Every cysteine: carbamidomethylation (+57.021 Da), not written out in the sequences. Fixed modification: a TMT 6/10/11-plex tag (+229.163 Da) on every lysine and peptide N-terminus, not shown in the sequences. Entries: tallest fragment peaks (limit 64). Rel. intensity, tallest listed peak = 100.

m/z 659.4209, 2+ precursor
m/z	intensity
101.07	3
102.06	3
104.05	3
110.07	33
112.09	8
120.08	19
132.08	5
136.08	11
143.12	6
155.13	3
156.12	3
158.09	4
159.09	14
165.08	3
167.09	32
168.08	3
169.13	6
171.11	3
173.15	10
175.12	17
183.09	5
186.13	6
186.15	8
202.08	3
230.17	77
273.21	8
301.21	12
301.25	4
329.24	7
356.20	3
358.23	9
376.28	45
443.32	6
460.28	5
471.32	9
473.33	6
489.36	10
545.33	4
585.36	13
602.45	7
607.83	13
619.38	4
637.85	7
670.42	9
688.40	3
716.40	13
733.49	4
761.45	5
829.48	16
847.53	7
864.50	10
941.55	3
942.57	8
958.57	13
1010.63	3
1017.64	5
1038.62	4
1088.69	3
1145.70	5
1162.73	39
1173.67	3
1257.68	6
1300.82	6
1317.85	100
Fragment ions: [(104.05, "M immonium"), (230.17, "cleaved tag"), (273.21, "a1"), (301.21, "b1"), (358.23, "b2"), (376.28, "y1"), (443.32, "a3"), (471.32, "b3"), (489.36, "y2"), (585.36, "b4"), (602.45, "y3"), (688.40, "a5"), (716.40, "b5"), (733.49, "y4"), (829.48, "b6"), (847.53, "y5"), (942.57, "b7"), (1017.64, "y7"), (1317.85, "p")]
Proposed peptides:
#1 AGINMLIK (99%)
Modifications: only the fixed ones | Elemental formula: C54[13C]8H110N12[15N]2O14S | Monoisotopic mass: 1316.8256 Da | Error: +1.3 ppm | Explained intensity: 49% | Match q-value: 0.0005 | Species: Cupriavidus necator | Neutral mass: 1316.827 Da | Residues whose order the peaks leave open: none

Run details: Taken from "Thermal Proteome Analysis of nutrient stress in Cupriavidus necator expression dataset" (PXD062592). The biological source of the sample is Cupriavidus necator H16. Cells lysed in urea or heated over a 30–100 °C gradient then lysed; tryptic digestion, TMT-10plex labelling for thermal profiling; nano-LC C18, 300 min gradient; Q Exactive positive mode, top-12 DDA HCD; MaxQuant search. Protease for the digest: trypsin. Run on Q Exactive. These are deconvoluted peaks, so an ion of higher charge, the precursor included, can appear at its 1+ m/z.